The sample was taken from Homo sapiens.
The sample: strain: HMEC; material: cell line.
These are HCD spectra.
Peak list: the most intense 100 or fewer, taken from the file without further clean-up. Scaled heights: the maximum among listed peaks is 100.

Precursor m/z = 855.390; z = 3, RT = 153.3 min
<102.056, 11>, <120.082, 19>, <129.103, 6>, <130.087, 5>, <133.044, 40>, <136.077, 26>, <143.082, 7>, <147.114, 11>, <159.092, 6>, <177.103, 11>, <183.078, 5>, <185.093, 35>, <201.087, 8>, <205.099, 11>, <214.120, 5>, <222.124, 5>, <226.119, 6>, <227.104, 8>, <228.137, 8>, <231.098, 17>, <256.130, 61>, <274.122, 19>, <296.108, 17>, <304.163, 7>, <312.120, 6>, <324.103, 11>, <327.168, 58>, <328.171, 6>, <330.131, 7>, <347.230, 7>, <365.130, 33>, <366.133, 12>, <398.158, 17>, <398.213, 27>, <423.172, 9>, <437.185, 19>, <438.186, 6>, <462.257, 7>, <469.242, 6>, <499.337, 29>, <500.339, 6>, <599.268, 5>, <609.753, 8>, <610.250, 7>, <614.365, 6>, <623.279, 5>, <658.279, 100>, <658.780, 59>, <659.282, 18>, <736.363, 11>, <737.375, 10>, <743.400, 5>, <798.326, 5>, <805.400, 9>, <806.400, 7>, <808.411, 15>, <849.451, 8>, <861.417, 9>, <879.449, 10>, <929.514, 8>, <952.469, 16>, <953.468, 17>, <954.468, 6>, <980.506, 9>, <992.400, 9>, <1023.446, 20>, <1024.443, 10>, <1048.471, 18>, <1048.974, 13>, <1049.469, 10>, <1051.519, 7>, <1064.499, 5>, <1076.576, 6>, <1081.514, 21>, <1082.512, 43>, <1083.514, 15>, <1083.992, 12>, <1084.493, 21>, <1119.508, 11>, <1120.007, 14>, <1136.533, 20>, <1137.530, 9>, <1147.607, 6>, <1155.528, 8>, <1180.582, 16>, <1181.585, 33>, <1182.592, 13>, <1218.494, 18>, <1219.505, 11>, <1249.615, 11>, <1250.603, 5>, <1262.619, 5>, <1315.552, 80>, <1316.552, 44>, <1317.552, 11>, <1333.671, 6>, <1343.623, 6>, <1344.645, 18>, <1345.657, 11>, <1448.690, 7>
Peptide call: [Acetyl]-AAAAAAGDSDSWDADAFSVEDPVRK
P(correct): 0.90
Modified residues: acetylation on the N-terminus; Monoisotopic mass: 2563.1463 Da; From protein: Eukaryotic translation initiation factor 3 subunit J (EIF3J, O75822); Protein's organism: Homo sapiens; Measured neutral mass: 2563.148 Da; Order not shown by the fragments: A1-A2, G7-D10, S11-W12, A14-D15, S18-V19, P22-R24
Assigned peaks:
102.056 imm. E
120.082 imm. F
129.103 y(1)-H2O+
130.087 y(1)-NH3+
147.114 y(1)+
159.092 imm. W
185.093 b(2)+
214.120 int. AAA
228.137 a(3)+
256.130 b(3)+
327.168 b(4)+
328.171 b(4)+ M+1
398.213 b(5)+
469.242 b(6)+
499.337 y(4)+
500.339 y(4)+ M+1
614.365 y(5)+
623.279 b(8)-H2O+
743.400 y(6)+
861.417 y(15)++
929.514 y(8)+
1048.471 y(19)++
1048.974 y(19)++ M+1
1049.469 y(19)++ M+2
1076.576 y(9)+
1083.992 y(20)++
1084.493 y(20)++ M+1
1119.508 y(21)++
1120.007 y(21)++ M+1
1147.607 y(10)+
1333.671 y(12)+
1448.690 y(13)+
Apparently also in the isolation window: EAEAPAGGDPAGLLPPEWEEDEER (3+, m/z 855.39): b(2)+ 201.087, y(2)+ 304.163, b(3)+ 330.131, b(9)+ 798.326, y(7)+ 992.400, b(12)+ 1023.446, b(13)+ 1136.533, y(9)+ 1218.494, b(14)+ 1249.615, y(10)+ 1315.552